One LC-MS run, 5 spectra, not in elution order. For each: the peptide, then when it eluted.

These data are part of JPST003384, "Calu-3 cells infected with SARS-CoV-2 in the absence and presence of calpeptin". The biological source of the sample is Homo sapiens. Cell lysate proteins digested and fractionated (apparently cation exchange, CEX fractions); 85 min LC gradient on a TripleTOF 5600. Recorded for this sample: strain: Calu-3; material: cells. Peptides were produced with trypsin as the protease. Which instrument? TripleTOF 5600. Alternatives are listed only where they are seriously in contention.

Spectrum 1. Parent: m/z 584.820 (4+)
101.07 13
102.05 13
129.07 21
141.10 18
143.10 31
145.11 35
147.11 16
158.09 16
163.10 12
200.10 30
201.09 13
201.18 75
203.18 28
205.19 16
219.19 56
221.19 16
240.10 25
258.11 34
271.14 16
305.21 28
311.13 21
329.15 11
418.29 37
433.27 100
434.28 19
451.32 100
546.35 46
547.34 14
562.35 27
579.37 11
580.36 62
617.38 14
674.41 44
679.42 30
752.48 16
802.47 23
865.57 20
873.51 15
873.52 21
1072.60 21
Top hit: (itraq8)-QLQQAQAAGAEQEVEK(itraq8)
Posterior probability: 0.99
Annotation: imm E (102.05), internal AG (129.07), internal QA (200.10), internal AQA (271.14), internal AEQ-H2O (311.13), internal AEQ (329.15), b1 (433.27), y1-NH3 (434.28), y1 (451.32), b2 (546.35), y2-H2O (562.35), y2 (580.36), b3 (674.41), y3 (679.42), b4 (802.47), b5 (873.51), b7 (1072.60)
Eluted at 36.5 min

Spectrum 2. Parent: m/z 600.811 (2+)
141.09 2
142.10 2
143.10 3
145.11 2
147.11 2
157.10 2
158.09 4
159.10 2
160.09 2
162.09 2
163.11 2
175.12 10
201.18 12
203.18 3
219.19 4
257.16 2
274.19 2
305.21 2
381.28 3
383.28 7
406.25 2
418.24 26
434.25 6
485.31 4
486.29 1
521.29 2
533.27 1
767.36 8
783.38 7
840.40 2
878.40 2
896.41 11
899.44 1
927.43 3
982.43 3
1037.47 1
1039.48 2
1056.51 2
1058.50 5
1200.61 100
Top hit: (itraq8)-ESFDGSVR
Posterior probability: 0.99
Annotation: y1-NH3 (158.09), y1 (175.12), y2-NH3 (257.16), y2 (274.19), a1 (406.25), y4 (418.24), b1 (434.25), b2 (521.29), y5 (533.27), y7 (767.36), b4 (783.38), b5 (840.40), a6 (899.44), b6 (927.43), precursor (1200.61)
Eluted at 30.4 min

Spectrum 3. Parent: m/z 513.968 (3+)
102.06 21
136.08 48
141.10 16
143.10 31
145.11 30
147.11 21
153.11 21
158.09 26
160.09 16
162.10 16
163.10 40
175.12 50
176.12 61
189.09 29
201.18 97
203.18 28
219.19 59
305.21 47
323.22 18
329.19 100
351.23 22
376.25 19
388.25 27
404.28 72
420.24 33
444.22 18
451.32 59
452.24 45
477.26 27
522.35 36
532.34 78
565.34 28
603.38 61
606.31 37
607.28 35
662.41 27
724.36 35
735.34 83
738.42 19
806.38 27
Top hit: (itraq8)-VQAAQSEAK(itraq8)
Posterior probability: 0.99
Annotation: imm E (102.06), whole tag (305.21), b1 (404.28), y1 (451.32), y2 (522.35), b2 (532.34), b3 (603.38), y4 (738.42)
Eluted at 29.5 min

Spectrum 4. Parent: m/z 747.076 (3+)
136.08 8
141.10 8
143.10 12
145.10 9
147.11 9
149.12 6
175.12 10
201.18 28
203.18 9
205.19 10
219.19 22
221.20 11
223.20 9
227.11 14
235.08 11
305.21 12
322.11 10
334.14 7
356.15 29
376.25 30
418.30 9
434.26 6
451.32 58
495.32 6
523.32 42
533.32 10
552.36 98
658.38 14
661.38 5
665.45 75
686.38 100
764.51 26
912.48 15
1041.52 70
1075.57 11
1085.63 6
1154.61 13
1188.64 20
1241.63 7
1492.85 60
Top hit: (itraq8)-AFYPEEISSM(ox)VLTK(itraq8)
Posterior probability: 0.99
Annotation: imm Y (136.08), whole tag (305.21), internal SSM(ox) (322.11), internal SM(ox)V (334.14), internal PEE (356.15), b1 (376.25), y1 (451.32), a2 (495.32), b2 (523.32), y2 (552.36), a3 (658.38), y3 (665.45), b3 (686.38), y4 (764.51), b5 (912.48), b6 (1041.52), y7 (1085.63), b7 (1154.61), b8 (1241.63)
Eluted at 54.6 min

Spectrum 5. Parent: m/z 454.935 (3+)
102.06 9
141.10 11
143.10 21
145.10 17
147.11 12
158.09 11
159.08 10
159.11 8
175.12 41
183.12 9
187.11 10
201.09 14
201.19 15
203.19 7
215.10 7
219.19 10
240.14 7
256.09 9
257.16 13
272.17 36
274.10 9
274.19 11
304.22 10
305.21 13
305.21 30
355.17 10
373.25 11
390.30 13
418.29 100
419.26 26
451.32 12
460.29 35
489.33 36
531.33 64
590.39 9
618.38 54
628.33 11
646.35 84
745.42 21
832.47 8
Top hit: (itraq8)-IAEVDASVVR
Posterior probability: 0.99
Annotation: imm E (102.06), y1-NH3 (158.09), internal AS (159.08), y1 (175.12), internal AE (201.09), internal VD (215.10), internal DAS-H2O (256.09), y2-NH3 (257.16), internal DAS (274.10), y2 (274.19), whole tag (305.21), y3 (373.25), a1 (390.30), b1 (418.29), y4 (460.29), b2 (489.33), y5 (531.33), a3 (590.39), b3 (618.38), y6-H2O (628.33), y6 (646.35), y7 (745.42), b5 (832.47)
Eluted at 44.0 min